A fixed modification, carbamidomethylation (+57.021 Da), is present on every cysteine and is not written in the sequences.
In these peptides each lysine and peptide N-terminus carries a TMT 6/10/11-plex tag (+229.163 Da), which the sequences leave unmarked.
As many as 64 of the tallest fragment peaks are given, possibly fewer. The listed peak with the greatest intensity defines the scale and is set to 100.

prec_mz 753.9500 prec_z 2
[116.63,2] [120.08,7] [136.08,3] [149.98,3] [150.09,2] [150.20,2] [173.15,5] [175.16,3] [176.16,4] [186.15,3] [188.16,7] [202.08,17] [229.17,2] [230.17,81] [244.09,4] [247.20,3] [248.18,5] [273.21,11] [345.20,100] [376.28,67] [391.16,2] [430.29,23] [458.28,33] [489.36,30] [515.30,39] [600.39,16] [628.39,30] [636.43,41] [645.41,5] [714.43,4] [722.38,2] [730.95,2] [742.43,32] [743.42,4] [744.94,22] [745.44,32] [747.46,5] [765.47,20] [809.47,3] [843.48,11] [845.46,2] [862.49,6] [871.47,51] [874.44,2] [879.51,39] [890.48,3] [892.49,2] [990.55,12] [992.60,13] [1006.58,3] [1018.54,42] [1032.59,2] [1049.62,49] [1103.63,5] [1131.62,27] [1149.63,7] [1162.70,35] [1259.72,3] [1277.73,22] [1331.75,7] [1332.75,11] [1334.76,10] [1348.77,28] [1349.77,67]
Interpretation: DIGLNEFLK
Match confidence: 99%
Modified residues: only the fixed ones
Elemental formula: C64[13C]8H117N13[15N]2O19
Mass error: -0.3 ppm
Intensity explained: 77%
Precursor neutral mass: 1505.885 Da
Order taken from the database: none
Annotated peaks:
[116.63,2](?) [120.08,7](imm. F) [136.08,3](?) [149.98,3](?) [150.09,2](?) [150.20,2](?) [173.15,5](?) [175.16,3](?) [176.16,4](?) [186.15,3](?) [188.16,7](?) [202.08,17](?) [229.17,2](?) [230.17,81](cleaved tag) [244.09,4](int NE) [247.20,3](?) [248.18,5](?) [273.21,11](?) [345.20,100](b1) [376.28,67](y1) [391.16,2](int NEF) [430.29,23](a2) [458.28,33](b2) [489.36,30](y2) [515.30,39](b3) [600.39,16](a4) [628.39,30](b4) [636.43,41](y3) [645.41,5](?) [714.43,4](a5) [722.38,2](?) [730.95,2](?) [742.43,32](b5) [743.42,4](?) [744.94,22](precursor-H2O^2) [745.44,32](precursor-NH3^2) [747.46,5](y4-H2O) [765.47,20](y4) [809.47,3](?) [843.48,11](a6) [845.46,2](?) [862.49,6](y5-NH3) [871.47,51](b6) [874.44,2](?) [879.51,39](y5) [890.48,3](?) [892.49,2](?) [990.55,12](a7) [992.60,13](y6) [1006.58,3](?) [1018.54,42](b7) [1032.59,2](y7-NH3) [1049.62,49](y7) [1103.63,5](a8) [1131.62,27](b8) [1149.63,7](?) [1162.70,35](y8) [1259.72,3](?) [1277.73,22](?) [1331.75,7](?) [1332.75,11](?) [1334.76,10](?) [1348.77,28](?) [1349.77,67](?)

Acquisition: Sample origin: Chryseobacterium sp. P567. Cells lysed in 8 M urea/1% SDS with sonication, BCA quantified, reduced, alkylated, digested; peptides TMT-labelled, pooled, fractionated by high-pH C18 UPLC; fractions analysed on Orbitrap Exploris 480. Sample conditions: strain: WX1; material: cells; time: 24 h; medium: doxycycline degradation medium. Digestion protease: trypsin. Run on Orbitrap Exploris 480, fragmented with HCD.